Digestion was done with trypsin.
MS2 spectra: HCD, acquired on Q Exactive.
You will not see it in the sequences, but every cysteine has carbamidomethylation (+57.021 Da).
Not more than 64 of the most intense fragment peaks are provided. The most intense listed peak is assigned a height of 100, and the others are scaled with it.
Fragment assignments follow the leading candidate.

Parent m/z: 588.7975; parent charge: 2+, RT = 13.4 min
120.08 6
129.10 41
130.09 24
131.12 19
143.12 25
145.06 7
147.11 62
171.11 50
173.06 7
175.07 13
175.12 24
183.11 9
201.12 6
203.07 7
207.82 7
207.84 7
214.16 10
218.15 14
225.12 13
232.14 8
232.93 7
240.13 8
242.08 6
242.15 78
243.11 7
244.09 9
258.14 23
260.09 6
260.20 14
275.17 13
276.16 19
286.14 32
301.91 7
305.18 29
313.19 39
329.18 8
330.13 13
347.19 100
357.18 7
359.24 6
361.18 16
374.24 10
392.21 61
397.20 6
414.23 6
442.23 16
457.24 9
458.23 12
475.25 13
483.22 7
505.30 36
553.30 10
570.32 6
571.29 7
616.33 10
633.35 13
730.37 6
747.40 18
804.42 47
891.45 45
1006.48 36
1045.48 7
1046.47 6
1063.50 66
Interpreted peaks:
147.11	y1
218.15	y2
305.18	y3
392.21	y4
505.30	y5
633.35	y6
747.40	y7
804.42	y8
891.45	y9
1006.48	y10
1063.50	y11
171.11	b2
286.14	b3
129.10	y1-H2O
130.09	y1-NH3
201.12	y2-NH3
616.33	y6-NH3
730.37	y7-NH3
1045.48	y11-H2O
1046.47	y11-NH3
143.12	a2
258.14	a3
145.06	int. SG
173.06	int. GD
175.07	int. SS
203.07	int. DS
214.16	int. QL-CO
242.08	int. GDS-H2O
242.15	int. QL
243.11	int. NQ
260.09	int. GDS
329.18	int. QLS
Proposed peptides:
1. LGDSGNQLSSAK [0.99]
PTMs: none
Formula: C47H81N15O20
Monoisotopic mass: 1175.5782 Da
Intensity explained: 64%
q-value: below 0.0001
Measured neutral mass: 1175.580 Da
Stretches of unproven order: none